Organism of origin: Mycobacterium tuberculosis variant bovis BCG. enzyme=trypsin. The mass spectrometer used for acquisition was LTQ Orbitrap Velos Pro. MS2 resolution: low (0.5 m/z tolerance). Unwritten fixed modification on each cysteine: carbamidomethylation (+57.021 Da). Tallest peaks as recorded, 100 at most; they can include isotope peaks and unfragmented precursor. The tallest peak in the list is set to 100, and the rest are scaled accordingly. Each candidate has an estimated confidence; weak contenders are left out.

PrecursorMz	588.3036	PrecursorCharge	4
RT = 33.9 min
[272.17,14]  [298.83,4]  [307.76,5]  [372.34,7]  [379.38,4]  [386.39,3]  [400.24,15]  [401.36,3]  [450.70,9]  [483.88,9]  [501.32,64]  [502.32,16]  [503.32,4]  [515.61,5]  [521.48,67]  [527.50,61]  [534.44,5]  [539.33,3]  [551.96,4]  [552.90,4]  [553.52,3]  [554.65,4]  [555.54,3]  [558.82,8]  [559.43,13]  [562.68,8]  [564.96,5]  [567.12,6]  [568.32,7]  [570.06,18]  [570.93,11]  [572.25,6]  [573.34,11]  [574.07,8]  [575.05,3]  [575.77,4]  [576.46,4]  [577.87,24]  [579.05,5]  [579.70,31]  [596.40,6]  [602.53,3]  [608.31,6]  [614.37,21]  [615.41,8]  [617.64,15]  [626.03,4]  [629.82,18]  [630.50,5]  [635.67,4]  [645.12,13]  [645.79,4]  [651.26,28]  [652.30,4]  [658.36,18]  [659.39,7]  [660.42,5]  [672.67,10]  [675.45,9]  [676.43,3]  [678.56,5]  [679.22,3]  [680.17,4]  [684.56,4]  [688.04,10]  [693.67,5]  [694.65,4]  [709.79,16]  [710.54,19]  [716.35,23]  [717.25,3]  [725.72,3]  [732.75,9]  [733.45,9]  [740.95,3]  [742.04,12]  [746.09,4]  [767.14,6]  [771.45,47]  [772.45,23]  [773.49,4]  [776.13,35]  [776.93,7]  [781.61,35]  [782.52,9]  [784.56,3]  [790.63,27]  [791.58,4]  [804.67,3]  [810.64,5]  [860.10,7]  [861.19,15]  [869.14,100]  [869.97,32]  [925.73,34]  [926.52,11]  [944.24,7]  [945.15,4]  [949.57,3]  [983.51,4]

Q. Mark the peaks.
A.
mz,ion
272.17,y2
400.24,y3
501.32,y4
614.37,y5
742.04,y12 2+
790.63,y13 2+
527.50,y13 3+
658.36,b6
771.45,b7
983.51,b9
776.13,b14 2+
869.14,b15 2+
579.70,b15 3+
925.73,b16 2+
617.64,b16 3+
651.26,b17 3+
596.40,y5-H2O
675.45,y11-H2O 2+
716.35,b13-H2O 2+ or y18 3+
401.36,y3 iso1
502.32,y4 iso1
615.41,y5 iso1
659.39,b6 iso1
772.45,b7 iso1

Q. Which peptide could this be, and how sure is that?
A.
* GFLKPDLPDVDHDTWLTQPR, probability 99%

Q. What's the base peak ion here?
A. You are looking at b15 2+ at m/z 869.14, which corresponds to the first 15 residues (GFLKPDLPDVDHDTW), charge 2+.